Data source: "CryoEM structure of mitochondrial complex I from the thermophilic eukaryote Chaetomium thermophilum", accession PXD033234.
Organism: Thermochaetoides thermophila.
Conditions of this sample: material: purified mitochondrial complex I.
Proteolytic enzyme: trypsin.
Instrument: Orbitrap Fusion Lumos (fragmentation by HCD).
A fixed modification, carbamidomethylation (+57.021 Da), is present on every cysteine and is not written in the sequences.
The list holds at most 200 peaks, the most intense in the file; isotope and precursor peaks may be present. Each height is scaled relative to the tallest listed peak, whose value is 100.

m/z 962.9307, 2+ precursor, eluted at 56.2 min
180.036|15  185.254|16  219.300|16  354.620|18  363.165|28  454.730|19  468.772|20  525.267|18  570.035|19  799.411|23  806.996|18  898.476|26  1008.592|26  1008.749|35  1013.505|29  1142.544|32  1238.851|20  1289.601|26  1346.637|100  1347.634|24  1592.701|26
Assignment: GFGADMGFEDVFTAFTGR
Assignment confidence: high
Other candidates: nothing close
Precursor error: +0.4 ppm
Explained intensity: 47%
Cleavages seen: 6 of 17
From protein: DnaJ homolog 1, mitochondrial (CTHT_0030270, G0S3Q7)
Species: Chaetomium thermophilum
Measured neutral mass: 1923.847 Da
Peak identities: y7 = 799.411 | y8 = 898.476 | y9 = 1013.505 | y10 = 1142.544 | y11 = 1289.601 | y12 = 1346.637 | y12 M+1 = 1347.634